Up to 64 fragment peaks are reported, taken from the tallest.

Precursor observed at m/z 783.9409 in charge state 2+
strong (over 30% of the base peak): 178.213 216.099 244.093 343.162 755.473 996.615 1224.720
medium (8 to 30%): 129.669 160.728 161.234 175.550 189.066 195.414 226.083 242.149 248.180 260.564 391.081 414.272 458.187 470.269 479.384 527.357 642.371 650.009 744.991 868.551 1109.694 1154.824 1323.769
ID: NEVDIQILDLLGPK
Certainty: very strong
Also possible: n/a
Modifications: none | Precursor error: +0.5 ppm | Share of listed intensity explained: 67% | Bond coverage: 8 of 13 | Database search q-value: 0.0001 | From protein: Probable glutamine--tRNA ligase (LOC113508384, A0A7E5X451) | Taxon: Trichoplusia ni | Residues whose order the peaks leave open: N1-E2, L8-D9, L11-K14
Annotation: a2 216.099, b2-H2O 226.083, IQ internal 242.149, b2 244.093, b3 343.162, y4 414.272, b4 458.187, y5 527.357, y7 755.473, y8 868.551, y9 996.615, y10 1109.694, y11 1224.720

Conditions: Organisms in this study: Spodoptera frugiperda and Trichoplusia ni. Recorded for this sample: strain: High Five; material: cells; extract: tryptic peptides, high pH reversed-phase prefractionated; method: MaxQuant Andromeda peak list, HCD FTMS. Proteolysis was carried out with trypsin. Fragments with a clear isotope pattern were recalculated as singly charged ions.